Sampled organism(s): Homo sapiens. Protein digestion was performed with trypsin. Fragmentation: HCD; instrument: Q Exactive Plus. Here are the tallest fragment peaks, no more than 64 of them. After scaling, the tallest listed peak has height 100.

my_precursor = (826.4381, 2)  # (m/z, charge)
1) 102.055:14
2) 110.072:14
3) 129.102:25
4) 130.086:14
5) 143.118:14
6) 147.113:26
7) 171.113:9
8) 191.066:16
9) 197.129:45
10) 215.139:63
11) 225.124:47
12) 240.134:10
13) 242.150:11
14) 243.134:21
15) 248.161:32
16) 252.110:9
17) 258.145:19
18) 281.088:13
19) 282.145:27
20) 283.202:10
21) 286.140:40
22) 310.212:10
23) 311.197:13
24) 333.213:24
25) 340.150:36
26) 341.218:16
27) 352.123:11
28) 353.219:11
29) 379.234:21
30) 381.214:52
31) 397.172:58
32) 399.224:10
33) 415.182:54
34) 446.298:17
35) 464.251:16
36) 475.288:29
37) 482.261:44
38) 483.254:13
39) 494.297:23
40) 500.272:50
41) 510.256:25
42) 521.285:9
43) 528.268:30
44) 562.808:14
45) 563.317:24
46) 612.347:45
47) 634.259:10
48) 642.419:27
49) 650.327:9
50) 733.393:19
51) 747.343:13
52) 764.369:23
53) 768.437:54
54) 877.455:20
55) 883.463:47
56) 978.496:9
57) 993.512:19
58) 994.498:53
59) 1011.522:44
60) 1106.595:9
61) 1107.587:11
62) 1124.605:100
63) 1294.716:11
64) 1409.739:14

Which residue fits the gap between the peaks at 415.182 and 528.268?
The separation is 113.086, consistent with leucine or isoleucine (L/I) at residue mass 113.084.

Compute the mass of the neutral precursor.
The m/z less the proton mass (1.00728), all multiplied by 2, is 1650.862 Da.

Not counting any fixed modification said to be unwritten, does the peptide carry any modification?
No, there is none to report.

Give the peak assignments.
y1+ +K at 147.113 | y2+ +T at 248.161 | y4+ +NI at 475.288 | y5+ +H at 612.347 | y7+ +GV at 768.437 | y8+ +D at 883.463 | y9+ +Q at 1011.522 | y10+ +I at 1124.605 | y10++ at 562.808 | y12+ +GI at 1294.716 | y13+ +D at 1409.739 | b2+ +EL at 243.134 | b4+ +DG at 415.182 | b5+ +I at 528.268 | y1-H2O+ at 129.102 | y1-NH3+ at 130.086 | y9-H2O+ at 993.512 | y9-NH3+ at 994.498 | y10-H2O+ at 1106.595 | y10-NH3+ at 1107.587 | b2-H2O+ at 225.124 | b3-H2O+ at 340.150 | b4-H2O+ at 397.172 | b5-H2O+ at 510.256 | a1+ at 102.055 | a2+ at 215.139 | a5+ at 500.272 | int. GI-CO at 143.118 | int. GI at 171.113 | int. IQ at 242.150 | int. HN at 252.110 | int. LDG at 286.140 | int. LDGI at 399.224 | imm H at 110.072

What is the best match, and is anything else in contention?
  ELDGIIQDGVHNITK: 0.99